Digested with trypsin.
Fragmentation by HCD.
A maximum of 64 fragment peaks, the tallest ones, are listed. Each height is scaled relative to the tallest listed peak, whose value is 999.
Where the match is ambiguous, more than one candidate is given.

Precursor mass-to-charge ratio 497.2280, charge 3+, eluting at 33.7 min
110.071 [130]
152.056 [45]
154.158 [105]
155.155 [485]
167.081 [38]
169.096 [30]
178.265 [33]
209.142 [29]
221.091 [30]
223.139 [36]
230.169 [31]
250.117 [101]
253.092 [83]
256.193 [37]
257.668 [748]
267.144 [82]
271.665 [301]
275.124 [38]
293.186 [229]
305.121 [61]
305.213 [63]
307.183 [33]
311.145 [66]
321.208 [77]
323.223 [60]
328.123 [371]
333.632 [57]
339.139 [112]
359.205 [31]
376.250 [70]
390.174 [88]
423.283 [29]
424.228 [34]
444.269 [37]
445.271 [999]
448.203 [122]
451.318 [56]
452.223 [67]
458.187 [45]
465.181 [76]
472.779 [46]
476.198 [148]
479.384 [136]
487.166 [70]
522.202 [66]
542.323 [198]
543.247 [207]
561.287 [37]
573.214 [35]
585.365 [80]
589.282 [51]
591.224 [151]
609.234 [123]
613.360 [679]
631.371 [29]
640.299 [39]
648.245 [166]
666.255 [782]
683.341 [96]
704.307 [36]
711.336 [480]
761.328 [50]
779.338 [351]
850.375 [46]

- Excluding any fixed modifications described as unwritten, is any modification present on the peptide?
  Yes, a TMTpro tag on the N-terminus and phosphorylation on S2.

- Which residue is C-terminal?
  That is glycine (G).

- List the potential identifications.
  * [TMTpro]-AS[Phospho]PALGSGHHDG, probability 0.99

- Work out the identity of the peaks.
  328.123 (y3) | 465.181 (y4) | 522.202 (y5) | 609.234 (y6) | 305.121 (y6++) | 666.255 (y7) | 333.632 (y7++) | 779.338 (y8) | 390.174 (y8++) | 850.375 (y9) | 376.250 (b1) | 543.247 (b2) | 640.299 (b3) | 711.336 (b4) | 591.224 (y6-H2O) | 648.245 (y7-H2O) | 761.328 (y8-H2O) | 445.271 (b2-H3PO4) | 542.323 (b3-H3PO4) | 613.360 (b4-H3PO4) | 683.341 (a4) | 169.096 (internal-PA) | 253.092 (internal-HD) | 275.124 (internal-HH) | 339.139 (internal-GSGH) | 110.071 (imm H) | 305.213 (intact tag)

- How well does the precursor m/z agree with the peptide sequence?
  The computed m/z is 497.2300; the error is therefore -4.1 ppm.

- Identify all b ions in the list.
  b1, b2, b3 and b4.